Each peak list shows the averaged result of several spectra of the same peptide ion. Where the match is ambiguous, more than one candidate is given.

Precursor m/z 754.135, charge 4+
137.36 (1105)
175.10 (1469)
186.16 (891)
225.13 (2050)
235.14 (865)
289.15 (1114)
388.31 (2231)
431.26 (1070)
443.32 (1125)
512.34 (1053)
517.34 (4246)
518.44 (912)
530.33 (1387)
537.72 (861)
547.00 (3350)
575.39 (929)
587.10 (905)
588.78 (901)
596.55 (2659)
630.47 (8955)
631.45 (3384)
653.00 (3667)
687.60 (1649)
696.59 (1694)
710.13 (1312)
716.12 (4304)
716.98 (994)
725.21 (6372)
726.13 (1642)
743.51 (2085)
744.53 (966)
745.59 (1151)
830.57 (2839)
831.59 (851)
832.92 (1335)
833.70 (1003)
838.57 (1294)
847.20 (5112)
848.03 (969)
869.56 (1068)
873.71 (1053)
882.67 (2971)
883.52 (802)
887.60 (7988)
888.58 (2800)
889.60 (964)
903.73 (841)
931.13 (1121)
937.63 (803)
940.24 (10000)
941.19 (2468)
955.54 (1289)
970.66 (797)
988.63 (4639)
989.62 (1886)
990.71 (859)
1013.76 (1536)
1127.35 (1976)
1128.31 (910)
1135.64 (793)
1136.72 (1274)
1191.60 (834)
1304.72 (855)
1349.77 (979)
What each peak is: {"940.24": "b19++", "630.47": "y5", "887.60": "y8", "725.21": "b15++", "847.20": "b17++", "988.63": "y9", "716.12": "b15-H2O++", "517.34": "y4", "653.00": "b13++", "631.45": "y5 isotope", "547.00": "b11++", "882.67": "b18++", "830.57": "y7", "888.58": "y8 isotope", "596.55": "b12++", "388.31": "y3", "743.51": "y6", "225.13": "b2", "1127.35": "b23-H2O++", "989.62": "y9 isotope", "696.59": "b14++", "687.60": "b14-H2O++", "1013.76": "b20++", "175.10": "y1", "530.33": "b5", "955.54": "b10", "443.32": "b4", "931.13": "b19-H2O++", "289.15": "y2", "869.56": "y8-H2O", "873.71": "b18-H2O++", "512.34": "b5-H2O", "744.53": "y6 isotope", "518.44": "y4 isotope", "831.59": "y7 isotope", "1191.60": "b12", "970.66": "y9-H2O", "1135.64": "y10"}
Rank 1: HSAFSPGATVHVLSGPFADFTGSILEVNR
Probability correct: 99%
Modified residues: none
Chemical formula: C136H205N37O41
Matched intensity: 79%
Cleavages seen: 21 of 28
Order not fixed by the main ion series: H1-S2, A3-F4, P6-V10, P16-F17

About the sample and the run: Taxonomy: Zea mays. Spectra were acquired by HCD fragmentation. Fragment masses are of low resolution, good to about 0.5 m/z.